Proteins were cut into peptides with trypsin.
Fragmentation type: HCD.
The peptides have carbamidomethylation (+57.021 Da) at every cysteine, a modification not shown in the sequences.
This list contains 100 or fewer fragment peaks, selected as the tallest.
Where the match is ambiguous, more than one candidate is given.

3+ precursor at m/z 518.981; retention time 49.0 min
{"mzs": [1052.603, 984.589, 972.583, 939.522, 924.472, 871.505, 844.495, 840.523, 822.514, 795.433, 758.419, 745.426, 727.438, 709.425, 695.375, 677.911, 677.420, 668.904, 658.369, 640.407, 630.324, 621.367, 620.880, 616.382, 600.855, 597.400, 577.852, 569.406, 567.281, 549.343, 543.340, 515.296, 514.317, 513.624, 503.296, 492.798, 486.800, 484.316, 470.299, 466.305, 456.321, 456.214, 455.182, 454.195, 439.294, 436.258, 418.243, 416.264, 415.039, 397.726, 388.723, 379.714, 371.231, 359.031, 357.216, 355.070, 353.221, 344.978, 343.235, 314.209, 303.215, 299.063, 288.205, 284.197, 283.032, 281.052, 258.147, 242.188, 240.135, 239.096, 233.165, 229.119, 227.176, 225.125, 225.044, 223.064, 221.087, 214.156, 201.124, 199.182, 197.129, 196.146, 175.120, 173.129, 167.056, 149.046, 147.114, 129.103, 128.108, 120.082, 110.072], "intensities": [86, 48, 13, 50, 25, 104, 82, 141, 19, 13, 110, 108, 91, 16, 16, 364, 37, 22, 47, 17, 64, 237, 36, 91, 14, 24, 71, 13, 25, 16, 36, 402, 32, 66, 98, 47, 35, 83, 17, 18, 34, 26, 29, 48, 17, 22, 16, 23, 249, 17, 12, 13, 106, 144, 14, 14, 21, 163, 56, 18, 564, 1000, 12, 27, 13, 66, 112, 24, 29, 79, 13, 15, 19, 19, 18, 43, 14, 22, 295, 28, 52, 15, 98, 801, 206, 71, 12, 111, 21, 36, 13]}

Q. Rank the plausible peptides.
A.
- SLLSGLLIKDPN(deam)KR: confident, 99%

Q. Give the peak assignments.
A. 173.129 is a2; 175.120 is y1; 199.182 is internal LL-CO; 201.124 is b2; 227.176 is internal LL; 240.135 is internal LSG-H2O; 242.188 is internal IK; 258.147 is internal LSG; 284.197 is internal GLL; 303.215 is y2; 314.209 is b3; 357.216 is internal IKD; 371.231 is internal LLSG; 379.714 is y6 2+; 418.243 is y3; 436.258 is y7 2+; 456.214 is internal KDPN(deam); 470.299 is internal LIKD; 492.798 is y8 2+; 515.296 is y4; 549.343 is y9 2+; 577.852 is y10 2+; 621.367 is y11 2+; 630.324 is y5; 668.904 is y12-H2O 2+; 677.911 is y12 2+; 758.419 is y6; 871.505 is y7; 984.589 is y8

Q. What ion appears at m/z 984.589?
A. The peak at m/z 984.589 belongs to y8, i.e. the last 8 residues (LIKDPNKR), charge 1+.

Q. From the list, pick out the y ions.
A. y1, y2, y3, y4, y5, y6, y7, y8, y9, y10, y11 and y12.

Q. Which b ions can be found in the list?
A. b2 and b3.